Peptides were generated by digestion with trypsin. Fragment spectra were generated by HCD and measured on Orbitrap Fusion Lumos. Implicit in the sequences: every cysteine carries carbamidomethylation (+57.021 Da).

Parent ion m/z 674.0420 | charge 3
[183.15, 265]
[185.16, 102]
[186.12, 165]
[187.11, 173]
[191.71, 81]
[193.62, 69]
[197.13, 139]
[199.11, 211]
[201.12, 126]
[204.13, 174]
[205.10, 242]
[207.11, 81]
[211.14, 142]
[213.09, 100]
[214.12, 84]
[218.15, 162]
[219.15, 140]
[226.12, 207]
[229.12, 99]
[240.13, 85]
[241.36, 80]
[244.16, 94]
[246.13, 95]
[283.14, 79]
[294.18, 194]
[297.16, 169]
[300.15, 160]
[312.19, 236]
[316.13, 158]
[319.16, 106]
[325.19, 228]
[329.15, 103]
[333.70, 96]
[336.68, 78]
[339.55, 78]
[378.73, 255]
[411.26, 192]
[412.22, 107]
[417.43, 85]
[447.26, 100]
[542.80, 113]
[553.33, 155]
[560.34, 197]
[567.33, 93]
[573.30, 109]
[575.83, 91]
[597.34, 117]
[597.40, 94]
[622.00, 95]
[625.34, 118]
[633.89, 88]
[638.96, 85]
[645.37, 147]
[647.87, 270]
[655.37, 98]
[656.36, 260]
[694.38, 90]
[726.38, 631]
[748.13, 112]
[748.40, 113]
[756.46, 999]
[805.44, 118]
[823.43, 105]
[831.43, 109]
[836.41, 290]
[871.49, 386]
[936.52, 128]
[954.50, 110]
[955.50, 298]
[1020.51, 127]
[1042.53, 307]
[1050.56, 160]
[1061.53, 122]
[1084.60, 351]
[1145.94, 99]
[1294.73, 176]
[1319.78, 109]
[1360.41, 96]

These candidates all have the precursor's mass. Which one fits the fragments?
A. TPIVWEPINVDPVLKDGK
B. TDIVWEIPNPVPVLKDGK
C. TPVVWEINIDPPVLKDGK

It is A, TPIVWEPINVDPVLKDGK. Tally of matched b and y ions: 20 for A, 7 for B and 7 for C.

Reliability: 0.95
Peak labels: 183.15 (int(PI-CO)), 186.12 (y2-H2O), 187.11 (y2-NH3), 197.13 (int(PV)), 199.11 (b2), 204.13 (y2), 211.14 (int(PI)), 213.09 (int(DP)), 214.12 (int(NV)), 294.18 (b3-H2O), 312.19 (b3), 316.13 (int(WE)), 319.16 (y3), 325.19 (int(PIN)), 329.15 (int(NVD)), 378.73 (y7^2), 411.26 (b4), 447.26 (y4), 542.80 (y10^2), 553.33 (int(PVLKD)), 560.34 (y5), 597.34 (b5), 625.34 (int(PIVWE)), 647.87 (y12^2), 726.38 (b6), 756.46 (y7), 805.44 (y14^2), 823.43 (b7), 871.49 (y8), 936.52 (b8), 1050.56 (b9), 1084.60 (y10), 1294.73 (y12)